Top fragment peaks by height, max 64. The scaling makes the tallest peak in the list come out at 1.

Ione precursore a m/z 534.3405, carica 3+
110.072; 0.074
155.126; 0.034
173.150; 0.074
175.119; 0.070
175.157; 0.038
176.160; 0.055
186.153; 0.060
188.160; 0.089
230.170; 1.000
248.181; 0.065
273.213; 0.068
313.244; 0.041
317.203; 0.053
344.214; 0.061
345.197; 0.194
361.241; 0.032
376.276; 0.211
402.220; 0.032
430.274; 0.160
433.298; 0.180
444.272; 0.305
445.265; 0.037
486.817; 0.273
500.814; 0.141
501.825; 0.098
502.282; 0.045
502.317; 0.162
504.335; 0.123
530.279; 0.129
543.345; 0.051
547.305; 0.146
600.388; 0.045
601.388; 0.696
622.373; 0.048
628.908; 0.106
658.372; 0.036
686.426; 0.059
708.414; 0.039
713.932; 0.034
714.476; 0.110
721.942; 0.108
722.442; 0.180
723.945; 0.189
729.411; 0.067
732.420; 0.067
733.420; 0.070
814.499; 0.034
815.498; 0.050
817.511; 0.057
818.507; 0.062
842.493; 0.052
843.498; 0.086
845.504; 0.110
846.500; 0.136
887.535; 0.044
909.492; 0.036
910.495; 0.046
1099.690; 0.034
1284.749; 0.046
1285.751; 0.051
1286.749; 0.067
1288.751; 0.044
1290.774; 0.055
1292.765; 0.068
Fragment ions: y_1 +K[TMT6plex] = 376.276, y_2 +G = 433.298, y_3 +A = 504.335, y_4 +P = 601.388, y_5 +L = 714.476, y_8++ +GQK[TMT6plex] = 628.908, b_1 +[TMT6plex]-D = 345.197, b_2 +G = 402.220, b_3 +Q = 530.279, b_4 +K[TMT6plex] = 887.535, b_4++ = 444.272, b_5++ +L = 500.814, a_1 = 317.203, a_3 = 502.282, int(GQK[TMT6plex]) = 543.345, whole tag = 230.170
Assignment: [TMT6plex]-DGQK[TMT6plex]LPAGK[TMT6plex], very strong, 99%
PTMs: a TMT 6/10/11-plex tag on the N-terminus, a TMT 6/10/11-plex tag on K4 and a TMT 6/10/11-plex tag on K9
Chemical formula: C63[13C]12H128N15[15N]3O19
Precursor error: +5.0 ppm
Share of listed intensity explained: 49%
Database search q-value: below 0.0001
Protein: Titin (Ttn, A2ASS6)
Order not shown by the fragments: none

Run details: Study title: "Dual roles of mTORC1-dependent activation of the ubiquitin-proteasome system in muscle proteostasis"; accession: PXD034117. The biological material was derived from Mus musculus. The sample: material: skeletal muscle. enzyme=trypsin. Source instrument: Q Exactive HF.